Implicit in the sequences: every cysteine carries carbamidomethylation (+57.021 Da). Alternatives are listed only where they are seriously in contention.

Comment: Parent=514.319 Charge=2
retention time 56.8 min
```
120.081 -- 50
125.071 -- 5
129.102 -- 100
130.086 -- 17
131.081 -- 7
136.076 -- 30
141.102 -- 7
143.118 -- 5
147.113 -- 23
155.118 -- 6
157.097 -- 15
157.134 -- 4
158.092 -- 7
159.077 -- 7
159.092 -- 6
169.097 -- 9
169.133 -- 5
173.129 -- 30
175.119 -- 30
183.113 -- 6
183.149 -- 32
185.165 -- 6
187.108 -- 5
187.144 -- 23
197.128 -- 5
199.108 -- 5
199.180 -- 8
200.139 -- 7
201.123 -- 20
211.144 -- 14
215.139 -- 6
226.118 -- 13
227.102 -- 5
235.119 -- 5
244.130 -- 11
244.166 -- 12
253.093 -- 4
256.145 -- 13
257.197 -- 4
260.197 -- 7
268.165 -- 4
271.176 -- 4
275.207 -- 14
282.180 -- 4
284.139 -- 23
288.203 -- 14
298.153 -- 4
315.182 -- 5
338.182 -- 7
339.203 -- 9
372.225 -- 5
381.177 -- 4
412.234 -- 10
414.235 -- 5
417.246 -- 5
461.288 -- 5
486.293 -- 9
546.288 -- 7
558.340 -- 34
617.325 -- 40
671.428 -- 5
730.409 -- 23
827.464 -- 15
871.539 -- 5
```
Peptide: GVSLIPWKK, 0.99
Modified residues: none; Chemical formula: C50H82N12O11; Calculated monoisotopic mass: 1026.6226 Da; Matched intensity: 32%; Bond coverage: 7 of 8; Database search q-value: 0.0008; Protein match: Lipoprotein (TDE_1702, Q73M09); Species: Treponema denticola; Neutral mass: 1026.623 Da
Peaks accounted for:
129.102,a2
130.086,y1-NH3
147.113,y1
157.097,b2
159.092,imm(W)
226.118,b3-H2O
244.130,b3
257.197,y2-H2O
275.207,y2
339.203,b4-H2O
412.234,internal-PWK
461.288,y3
558.340,y4
671.428,y5
871.539,y7

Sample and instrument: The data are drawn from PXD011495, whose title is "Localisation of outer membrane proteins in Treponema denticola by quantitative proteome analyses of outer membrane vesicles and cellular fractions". Sample species: Treponema denticola ATCC 35405. The sample: strain: ATCC 35405. Enzyme used for proteolysis: trypsin. Source instrument: Q Exactive.